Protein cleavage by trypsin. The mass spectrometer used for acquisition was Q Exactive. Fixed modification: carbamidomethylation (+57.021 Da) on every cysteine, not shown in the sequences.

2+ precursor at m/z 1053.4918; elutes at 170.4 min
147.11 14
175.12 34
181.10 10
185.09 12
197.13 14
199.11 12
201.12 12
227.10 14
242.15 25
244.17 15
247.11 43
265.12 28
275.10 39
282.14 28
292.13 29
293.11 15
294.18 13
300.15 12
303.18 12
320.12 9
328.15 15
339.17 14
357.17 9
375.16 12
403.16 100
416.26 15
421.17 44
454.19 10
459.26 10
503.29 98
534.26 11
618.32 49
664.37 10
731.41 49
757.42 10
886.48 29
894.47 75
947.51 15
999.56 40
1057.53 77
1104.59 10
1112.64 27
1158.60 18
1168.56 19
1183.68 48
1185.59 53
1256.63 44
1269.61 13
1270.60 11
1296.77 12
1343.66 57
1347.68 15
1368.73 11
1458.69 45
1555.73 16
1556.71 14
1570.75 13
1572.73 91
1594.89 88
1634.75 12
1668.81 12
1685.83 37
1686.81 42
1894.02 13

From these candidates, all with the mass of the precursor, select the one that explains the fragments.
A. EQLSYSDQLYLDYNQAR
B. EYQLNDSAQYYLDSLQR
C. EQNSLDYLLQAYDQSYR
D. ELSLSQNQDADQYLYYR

The answer is B, EYQLNDSAQYYLDSLQR.

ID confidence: confident, 99%
Interpreted peaks: y1 at 175.12, int(SL) at 201.12, int(QL) at 242.15, a2 at 265.12, b2-H2O at 275.10, int(YQ) at 292.13, b2 at 293.11, y2 at 303.18, b3-H2O at 403.16, y3 at 416.26, b3 at 421.17, y4 at 503.29, b4 at 534.26, y5 at 618.32, y6 at 731.41, y7 at 894.47, y8 at 1057.53, y9-NH3 at 1168.56, y9 at 1185.59, y10 at 1256.63, y11 at 1343.66, y12 at 1458.69, y13 at 1572.73, y14 at 1685.83